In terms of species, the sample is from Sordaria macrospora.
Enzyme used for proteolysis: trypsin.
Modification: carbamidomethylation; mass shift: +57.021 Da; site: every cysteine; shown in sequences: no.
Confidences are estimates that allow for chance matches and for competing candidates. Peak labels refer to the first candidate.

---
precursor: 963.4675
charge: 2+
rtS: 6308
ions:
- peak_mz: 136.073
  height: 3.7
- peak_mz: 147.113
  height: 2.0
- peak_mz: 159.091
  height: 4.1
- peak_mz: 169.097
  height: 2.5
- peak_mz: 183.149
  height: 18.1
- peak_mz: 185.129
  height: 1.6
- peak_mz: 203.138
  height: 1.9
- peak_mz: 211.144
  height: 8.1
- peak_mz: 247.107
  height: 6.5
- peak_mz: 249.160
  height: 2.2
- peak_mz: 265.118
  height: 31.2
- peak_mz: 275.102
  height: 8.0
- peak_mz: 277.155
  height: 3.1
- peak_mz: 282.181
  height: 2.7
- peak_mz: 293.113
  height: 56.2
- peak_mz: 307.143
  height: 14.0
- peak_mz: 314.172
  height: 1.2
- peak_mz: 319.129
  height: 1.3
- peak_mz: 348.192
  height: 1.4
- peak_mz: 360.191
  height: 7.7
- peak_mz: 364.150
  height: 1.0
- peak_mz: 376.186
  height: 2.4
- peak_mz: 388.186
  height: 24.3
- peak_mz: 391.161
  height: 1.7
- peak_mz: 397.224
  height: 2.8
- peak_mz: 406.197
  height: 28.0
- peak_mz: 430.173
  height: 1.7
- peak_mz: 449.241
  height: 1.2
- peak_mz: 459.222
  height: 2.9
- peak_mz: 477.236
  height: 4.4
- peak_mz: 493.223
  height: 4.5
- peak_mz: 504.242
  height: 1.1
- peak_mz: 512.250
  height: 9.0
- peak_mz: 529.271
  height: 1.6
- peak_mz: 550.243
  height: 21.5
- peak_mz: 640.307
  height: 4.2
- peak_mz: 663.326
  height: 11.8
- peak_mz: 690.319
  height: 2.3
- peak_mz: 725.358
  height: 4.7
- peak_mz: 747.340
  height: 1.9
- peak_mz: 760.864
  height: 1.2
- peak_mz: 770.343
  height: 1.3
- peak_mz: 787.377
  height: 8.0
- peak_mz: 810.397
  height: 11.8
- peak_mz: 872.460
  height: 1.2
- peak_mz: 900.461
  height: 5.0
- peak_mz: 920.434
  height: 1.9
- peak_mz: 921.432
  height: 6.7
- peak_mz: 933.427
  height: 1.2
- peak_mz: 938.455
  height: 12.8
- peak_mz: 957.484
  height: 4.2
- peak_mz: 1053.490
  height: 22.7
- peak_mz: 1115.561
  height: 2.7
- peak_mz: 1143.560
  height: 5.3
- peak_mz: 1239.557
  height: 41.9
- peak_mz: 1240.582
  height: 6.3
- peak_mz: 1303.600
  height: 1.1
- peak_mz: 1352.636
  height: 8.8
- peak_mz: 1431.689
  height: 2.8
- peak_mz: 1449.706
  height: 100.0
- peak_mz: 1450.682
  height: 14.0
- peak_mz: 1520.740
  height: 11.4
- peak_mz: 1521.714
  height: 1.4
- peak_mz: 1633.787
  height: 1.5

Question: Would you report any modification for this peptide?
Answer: No modifications to list.

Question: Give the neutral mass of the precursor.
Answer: That works out to 1924.920 Da: (m/z − 1.00728) × 2.

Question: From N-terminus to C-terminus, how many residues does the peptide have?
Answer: 15 amino acid residues.

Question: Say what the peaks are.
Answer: 147.113 (y1+ +K), 307.143 (y2+ +C), 493.223 (y3+ +W), 550.243 (y4+ +G), 663.326 (y5+ +L), 810.397 (y6+ +F), 938.455 (y7+ +Q), 1053.490 (y8+ +D), 1239.557 (y9+ +W), 1352.636 (y10+ +I), 1449.706 (y11+ +P), 725.358 (y11++), 1520.740 (y12+ +A), 760.864 (y12++), 293.113 (b2+ +EY), 406.197 (b3+ +L), 477.236 (b4+ +A), 921.432 (y7-NH3+), 1431.689 (y11-H2O+), 275.102 (b2-H2O+), 388.186 (b3-H2O+), 459.222 (b4-H2O+), 265.118 (a2+), 449.241 (a4+), 169.097 (internal AP), 183.149 (internal PI-CO), 185.129 (internal LA), 211.144 (internal PI), 249.160 (internal YL-CO), 277.155 (internal YL), 282.181 (internal LAP), 348.192 (internal YLA), 391.161 (internal DQF), 397.224 (internal PIW), 430.173 (internal WDQ), 504.242 (internal DQFL), 512.250 (internal PIWD), 640.307 (internal PIWDQ), 787.377 (internal PIWDQF), 136.073 (Imm-Y), 159.091 (Imm-W)

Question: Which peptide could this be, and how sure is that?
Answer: EYLAPIWDQFLGWCK (firm)

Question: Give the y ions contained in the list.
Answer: y1, y2, y3, y4, y5, y6, y7, y8, y9, y10, y11 and y12.

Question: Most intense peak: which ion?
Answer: At m/z 1449.706: y11+, corresponding to the last 11 residues (PIWDQFLGWCK), charge 1+.